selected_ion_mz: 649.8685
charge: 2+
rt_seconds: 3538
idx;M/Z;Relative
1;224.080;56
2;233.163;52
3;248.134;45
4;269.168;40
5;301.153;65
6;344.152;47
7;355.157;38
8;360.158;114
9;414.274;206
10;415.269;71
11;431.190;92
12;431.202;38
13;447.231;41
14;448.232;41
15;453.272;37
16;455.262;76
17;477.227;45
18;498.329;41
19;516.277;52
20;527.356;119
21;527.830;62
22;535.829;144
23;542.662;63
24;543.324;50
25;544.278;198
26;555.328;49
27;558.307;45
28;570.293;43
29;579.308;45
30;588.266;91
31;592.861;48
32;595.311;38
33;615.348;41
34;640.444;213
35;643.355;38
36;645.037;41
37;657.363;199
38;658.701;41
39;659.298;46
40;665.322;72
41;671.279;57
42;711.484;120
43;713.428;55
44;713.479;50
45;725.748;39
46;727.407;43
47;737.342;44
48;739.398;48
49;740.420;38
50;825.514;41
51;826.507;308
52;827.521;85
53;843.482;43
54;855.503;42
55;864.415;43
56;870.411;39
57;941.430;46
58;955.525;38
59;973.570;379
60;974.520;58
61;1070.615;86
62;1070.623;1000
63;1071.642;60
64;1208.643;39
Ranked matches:
1) DLPFN(+0.98)AILPVAK: 99%
Chemical formula: C62H99N13O17
Monoisotopic mass: 1297.7282 Da
Matched intensity: 54%
Bonds covered: 7 of 11
Protein match: Uncharacterized protein (D1632_11750, A0A3M7L6T1)
Location: 62-73
Taxon: Chryseobacterium nematophagum
Residues whose order the peaks leave open: D1-L2, P9-K12
Peaks accounted for:
360.16  internal-PFN(+0.98)
414.27  y4
431.19  internal-PFN(+0.98)A
527.36  y5
544.28  internal-PFN(+0.98)AI
588.27  b5
640.44  y6
657.36  internal-PFN(+0.98)AIL
659.30  b6
711.48  y7
826.51  y8
973.57  y9
1070.62  y10

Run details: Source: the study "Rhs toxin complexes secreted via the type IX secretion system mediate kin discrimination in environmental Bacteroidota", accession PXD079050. The sample was taken from Chryseobacterium nematophagum. Sample conditions: material: culture supernatant (secreted proteins); time: overnight culture; extract: TCA precipitation. The protein sample was treated with trypsin for digestion. The instrument used was timsTOF HT.